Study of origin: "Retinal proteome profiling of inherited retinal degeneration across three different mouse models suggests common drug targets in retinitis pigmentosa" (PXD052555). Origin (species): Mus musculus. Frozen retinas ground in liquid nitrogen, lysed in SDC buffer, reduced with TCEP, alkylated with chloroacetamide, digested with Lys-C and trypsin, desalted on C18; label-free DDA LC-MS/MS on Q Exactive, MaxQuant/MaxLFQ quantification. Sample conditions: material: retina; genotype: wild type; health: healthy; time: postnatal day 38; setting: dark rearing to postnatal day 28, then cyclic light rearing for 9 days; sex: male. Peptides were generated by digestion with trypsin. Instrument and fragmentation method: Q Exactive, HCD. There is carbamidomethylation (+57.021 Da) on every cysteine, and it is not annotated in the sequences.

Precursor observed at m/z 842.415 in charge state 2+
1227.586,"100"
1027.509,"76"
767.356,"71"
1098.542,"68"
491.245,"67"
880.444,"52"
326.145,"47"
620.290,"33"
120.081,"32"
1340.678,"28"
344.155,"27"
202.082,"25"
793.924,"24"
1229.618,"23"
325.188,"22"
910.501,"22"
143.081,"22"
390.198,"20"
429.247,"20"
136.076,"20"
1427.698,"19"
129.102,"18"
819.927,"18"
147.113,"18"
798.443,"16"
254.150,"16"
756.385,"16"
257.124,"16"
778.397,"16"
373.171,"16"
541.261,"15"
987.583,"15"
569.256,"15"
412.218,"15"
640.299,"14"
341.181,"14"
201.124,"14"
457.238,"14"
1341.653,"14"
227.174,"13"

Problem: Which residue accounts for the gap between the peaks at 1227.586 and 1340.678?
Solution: Measured gap 113.092 versus residue mass 113.084: a match to leucine or isoleucine (L/I).

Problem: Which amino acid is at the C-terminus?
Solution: K, that is, lysine.

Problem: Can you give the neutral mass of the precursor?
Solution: Subtract 1.00728 from the m/z and multiply the result by 2: 1682.815 Da.

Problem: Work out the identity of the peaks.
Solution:
147.113  y1+ +K
390.198  y3+ +QD
491.245  y4+ +T
620.290  y5+ +E
767.356  y6+ +F
880.444  y7+ +I
1027.509  y8+ +F
1098.542  y9+ +A
1227.586  y10+ +E
1340.678  y11+ +L
1427.698  y12+ +S
143.081  b2+ +AA
257.124  b3+ +N
344.155  b4+ +S
457.238  b5+ +L
129.102  y1-H2O+
373.171  y3-NH3+
541.261  y9-NH3++
326.145  b4-H2O+
569.256  b6-NH3+
640.299  b7-NH3+
429.247  a5+
201.124  int(SL)
202.082  int(NS)
120.081  Imm-F

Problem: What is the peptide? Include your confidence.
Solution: AANSLEAFIFETQDK
Confidence: 0.99

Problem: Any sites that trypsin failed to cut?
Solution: None.

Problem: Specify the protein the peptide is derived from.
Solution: Hypoxia up-regulated protein 1 (Hyou1, Q9JKR6), residues 739 to 753.